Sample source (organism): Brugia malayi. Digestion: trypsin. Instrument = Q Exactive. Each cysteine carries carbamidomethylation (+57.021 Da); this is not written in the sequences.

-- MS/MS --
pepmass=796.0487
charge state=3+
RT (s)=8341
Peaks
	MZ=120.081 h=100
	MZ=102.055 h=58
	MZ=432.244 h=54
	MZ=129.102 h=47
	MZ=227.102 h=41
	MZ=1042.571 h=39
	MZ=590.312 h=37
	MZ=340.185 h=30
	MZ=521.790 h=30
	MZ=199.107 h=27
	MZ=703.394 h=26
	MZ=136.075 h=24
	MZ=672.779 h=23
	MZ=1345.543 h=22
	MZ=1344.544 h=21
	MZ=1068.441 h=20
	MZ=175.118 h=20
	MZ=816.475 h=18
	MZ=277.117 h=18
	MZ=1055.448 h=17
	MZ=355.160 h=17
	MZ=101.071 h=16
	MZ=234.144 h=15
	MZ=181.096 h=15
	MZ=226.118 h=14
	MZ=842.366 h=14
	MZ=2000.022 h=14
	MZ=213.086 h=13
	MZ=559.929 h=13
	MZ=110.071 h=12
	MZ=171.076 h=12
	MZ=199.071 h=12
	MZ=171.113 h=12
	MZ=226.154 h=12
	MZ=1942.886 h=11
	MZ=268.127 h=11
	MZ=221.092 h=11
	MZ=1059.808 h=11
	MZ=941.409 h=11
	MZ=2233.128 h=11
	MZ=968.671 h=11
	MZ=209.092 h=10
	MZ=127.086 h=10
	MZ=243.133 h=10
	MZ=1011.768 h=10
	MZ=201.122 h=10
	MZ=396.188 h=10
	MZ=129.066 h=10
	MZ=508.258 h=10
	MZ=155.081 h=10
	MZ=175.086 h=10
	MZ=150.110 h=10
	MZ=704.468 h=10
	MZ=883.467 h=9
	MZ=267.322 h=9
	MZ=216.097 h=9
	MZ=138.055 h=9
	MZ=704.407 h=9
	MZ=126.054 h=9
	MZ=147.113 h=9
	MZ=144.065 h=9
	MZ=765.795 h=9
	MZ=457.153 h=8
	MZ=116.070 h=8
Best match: KPQEPDDEEFEPELISAPTSK (confidence 0.90)
PTMs: none | Molecular formula: C104H160N24O40 | Organism: Brugia malayi
Peak labels:
* 101.071 = imm(Q)
* 102.055 = imm(E)
* 120.081 = imm(F)
* 129.102 = y1-H2O
* 147.113 = y1
* 226.154 = b2
* 234.144 = y2
* 340.185 = int PEL
* 355.160 = int PQE
* 432.244 = y4
* 457.153 = int EPDD
* 521.790 = y10^2+
* 590.312 = y6
* 672.779 = b11^2+
* 703.394 = y7
* 816.475 = y8
* 842.366 = b14^2+
* 1042.571 = y10
* 1068.441 = b9
* 1344.544 = b11
* 1345.543 = b11 13C